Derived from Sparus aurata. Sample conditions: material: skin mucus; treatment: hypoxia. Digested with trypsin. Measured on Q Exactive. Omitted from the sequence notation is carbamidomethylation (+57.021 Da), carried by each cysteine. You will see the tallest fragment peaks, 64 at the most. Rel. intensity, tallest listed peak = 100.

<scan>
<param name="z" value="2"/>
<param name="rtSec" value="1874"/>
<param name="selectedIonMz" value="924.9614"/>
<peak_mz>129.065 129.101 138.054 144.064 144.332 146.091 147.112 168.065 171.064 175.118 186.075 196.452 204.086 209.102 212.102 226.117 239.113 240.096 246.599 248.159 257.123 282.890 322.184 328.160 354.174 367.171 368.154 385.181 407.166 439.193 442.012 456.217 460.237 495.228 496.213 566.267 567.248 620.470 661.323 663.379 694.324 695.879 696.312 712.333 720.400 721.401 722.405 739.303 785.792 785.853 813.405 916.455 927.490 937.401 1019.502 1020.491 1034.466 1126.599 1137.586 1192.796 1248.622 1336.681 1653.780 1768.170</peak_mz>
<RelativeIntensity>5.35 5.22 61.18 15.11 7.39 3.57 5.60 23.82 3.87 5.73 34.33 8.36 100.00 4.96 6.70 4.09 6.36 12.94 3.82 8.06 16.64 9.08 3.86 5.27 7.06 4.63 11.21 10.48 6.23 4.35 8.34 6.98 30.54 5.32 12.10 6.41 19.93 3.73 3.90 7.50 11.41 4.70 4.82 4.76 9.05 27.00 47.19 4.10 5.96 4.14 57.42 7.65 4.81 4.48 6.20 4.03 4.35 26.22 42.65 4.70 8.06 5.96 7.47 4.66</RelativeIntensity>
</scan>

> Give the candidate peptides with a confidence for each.
QQQQAQPNIPQQPDTK 99%

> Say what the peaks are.
y(1)-H2O 129.101; y(1) 147.112; b(2)-H2O 239.113; b(2)-NH3 240.096; y(2) 248.159; b(2) 257.123; int(QQA) 328.160; int(PQQ) 354.174; b(3)-H2O 367.171; b(3)-NH3 368.154; b(3) 385.181; int(QQQA) 456.217; y(4) 460.237; b(4)-H2O 495.228; b(4)-NH3 496.213; b(5)-H2O 566.267; b(5)-NH3 567.248; b(6)-H2O 694.324; b(6) 712.333; y(7) 813.405; y(10) 1137.586; y(11)-NH3 1248.622; y(12) 1336.681